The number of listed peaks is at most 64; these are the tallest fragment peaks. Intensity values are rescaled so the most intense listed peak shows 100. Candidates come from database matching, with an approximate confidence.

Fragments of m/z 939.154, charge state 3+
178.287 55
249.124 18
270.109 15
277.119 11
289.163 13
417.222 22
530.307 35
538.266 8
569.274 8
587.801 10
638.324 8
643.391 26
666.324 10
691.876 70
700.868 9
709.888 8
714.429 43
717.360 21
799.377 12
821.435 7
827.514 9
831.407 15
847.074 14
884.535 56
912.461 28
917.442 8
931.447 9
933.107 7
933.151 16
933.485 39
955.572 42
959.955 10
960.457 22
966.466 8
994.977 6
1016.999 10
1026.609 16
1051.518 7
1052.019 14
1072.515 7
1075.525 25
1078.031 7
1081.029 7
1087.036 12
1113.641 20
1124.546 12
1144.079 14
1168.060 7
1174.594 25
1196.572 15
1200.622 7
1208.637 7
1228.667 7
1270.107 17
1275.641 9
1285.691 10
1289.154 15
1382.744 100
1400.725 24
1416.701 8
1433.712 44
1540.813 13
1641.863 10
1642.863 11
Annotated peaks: [(1382.744, "y(14)"), (691.876, "y(14)++"), (884.535, "y(8)"), (1433.712, "b(14)"), (714.429, "y(6)"), (955.572, "y(9)"), (933.485, "p-NH3+++"), (530.307, "y(4)"), (912.461, "b(9)"), (643.391, "y(5)"), (1174.594, "b(11)"), (1075.525, "b(10)"), (417.222, "y(3)"), (717.360, "b(14)++"), (1113.641, "y(11)"), (1026.609, "y(10)"), (933.151, "p-H2O+++"), (270.109, "internal PGD"), (1052.019, "b(22)++ M+1"), (289.163, "y(2)"), (1540.813, "y(16)"), (1087.036, "b(23)++"), (799.377, "b(8)"), (1642.863, "y(17) M+1"), (587.801, "b(11)++"), (1285.691, "y(13)"), (1641.863, "y(17)"), (827.514, "y(7)"), (1275.641, "b(12)"), (638.324, "b(12)++"), (569.274, "internal PGDWI"), (538.266, "b(10)++"), (966.466, "b(20)++"), (1228.667, "y(12)"), (1078.031, "b(23)-H2O++"), (821.435, "y(17)++"), (1051.518, "b(22)++"), (994.977, "b(21)++")]
Peptide matches:
1. SGAKPGDWIYVTGTPGDSAAGLAILQNR 0.99
Elemental formula: C124H195N35O40 | Theoretical neutral mass: 2814.4301 Da | Intensity explained: 71% | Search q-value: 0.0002 | Order taken from the database: S1-W8, G13-T14, N27-R28

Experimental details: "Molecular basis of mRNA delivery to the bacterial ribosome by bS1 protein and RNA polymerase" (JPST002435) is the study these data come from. In terms of species, the sample is from Escherichia coli. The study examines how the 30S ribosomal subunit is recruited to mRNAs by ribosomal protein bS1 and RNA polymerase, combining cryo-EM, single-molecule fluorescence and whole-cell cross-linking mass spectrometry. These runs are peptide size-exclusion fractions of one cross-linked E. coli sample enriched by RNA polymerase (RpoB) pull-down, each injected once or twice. Digestion of the proteins employed trypsin. Data were collected with HCD fragmentation on Orbitrap Fusion Lumos.